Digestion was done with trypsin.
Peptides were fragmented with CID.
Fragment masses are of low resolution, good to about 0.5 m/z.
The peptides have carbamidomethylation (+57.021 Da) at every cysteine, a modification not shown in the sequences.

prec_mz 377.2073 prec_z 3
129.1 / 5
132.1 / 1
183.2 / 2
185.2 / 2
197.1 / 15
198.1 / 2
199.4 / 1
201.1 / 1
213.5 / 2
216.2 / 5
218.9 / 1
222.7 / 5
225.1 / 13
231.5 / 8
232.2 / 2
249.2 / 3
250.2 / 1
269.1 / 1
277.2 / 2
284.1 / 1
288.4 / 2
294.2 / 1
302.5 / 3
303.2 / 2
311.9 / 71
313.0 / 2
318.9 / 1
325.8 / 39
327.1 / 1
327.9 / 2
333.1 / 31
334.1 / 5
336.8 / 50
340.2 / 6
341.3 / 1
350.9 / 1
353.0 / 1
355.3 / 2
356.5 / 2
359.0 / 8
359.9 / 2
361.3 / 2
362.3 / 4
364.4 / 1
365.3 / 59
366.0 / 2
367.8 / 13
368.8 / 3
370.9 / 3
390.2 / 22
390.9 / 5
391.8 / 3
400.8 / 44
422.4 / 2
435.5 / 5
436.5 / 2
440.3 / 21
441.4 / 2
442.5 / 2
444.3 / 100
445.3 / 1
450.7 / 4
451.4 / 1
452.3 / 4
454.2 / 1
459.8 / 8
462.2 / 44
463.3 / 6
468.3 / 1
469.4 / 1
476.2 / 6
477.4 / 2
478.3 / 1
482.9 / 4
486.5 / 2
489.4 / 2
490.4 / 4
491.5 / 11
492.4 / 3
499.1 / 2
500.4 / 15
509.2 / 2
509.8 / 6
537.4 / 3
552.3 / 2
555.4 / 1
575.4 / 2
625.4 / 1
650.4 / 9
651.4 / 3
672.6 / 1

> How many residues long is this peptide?
It contains 10 residues.

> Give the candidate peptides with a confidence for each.
#1 EISKPIEGKE, probability 99%

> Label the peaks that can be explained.
225.1 -> b2-H2O, 231.5 -> y4++, 325.8 -> b6-H2O++, 333.1 -> y3, 336.8 -> y6++, 390.2 -> b7-H2O++, 400.8 -> y7++, 440.3 -> b4-H2O, 441.4 -> b4-H2O isotope, 444.3 -> y8++, 462.2 -> y4, 463.3 -> y4 isotope, 650.4 -> b6-H2O

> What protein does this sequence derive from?
Chaperonin GroEL (groEL, P28598), residues 132 to 141 (shared; other genes: 1).

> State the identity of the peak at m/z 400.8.
Peak at m/z 400.8, assigned y7++: the last 7 residues (KPIEGKE), charge 2+.